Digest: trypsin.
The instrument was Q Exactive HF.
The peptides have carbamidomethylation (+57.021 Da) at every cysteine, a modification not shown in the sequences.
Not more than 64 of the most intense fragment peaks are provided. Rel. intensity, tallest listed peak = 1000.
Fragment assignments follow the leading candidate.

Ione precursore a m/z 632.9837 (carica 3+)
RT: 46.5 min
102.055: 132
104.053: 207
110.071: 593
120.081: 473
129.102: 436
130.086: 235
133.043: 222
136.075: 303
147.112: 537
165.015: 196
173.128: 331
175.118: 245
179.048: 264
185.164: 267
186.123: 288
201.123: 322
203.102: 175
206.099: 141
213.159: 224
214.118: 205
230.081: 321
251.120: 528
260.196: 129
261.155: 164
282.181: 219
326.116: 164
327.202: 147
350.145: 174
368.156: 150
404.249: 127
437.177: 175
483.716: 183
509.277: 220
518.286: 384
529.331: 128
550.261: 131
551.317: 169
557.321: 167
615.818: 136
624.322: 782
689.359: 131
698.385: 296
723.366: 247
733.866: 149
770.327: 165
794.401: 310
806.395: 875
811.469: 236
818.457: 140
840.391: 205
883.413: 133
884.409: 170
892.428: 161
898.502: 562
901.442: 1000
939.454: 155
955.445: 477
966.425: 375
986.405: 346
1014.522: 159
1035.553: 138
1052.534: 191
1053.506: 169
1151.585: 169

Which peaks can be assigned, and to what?
147.112 y1 +K, 529.331 y5, 689.359 y6 +C, 901.442 y8 +PD, 1014.522 y9 +I, 1151.585 y10 +H, 733.866 y13++ +SEV, 892.428 y16++ +STE, 201.123 b2 +LS, 883.413 b8, 129.102 y1-H2O, 130.086 y1-NH3, 884.409 y8-NH3, 840.391 y15-NH3++, 173.128 a2, 282.181 internal-PLA, 102.055 immonium E, 110.071 immonium H, 133.043 immonium C(cam)

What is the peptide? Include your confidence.
LSTESEVHIPDCPLATK (99%)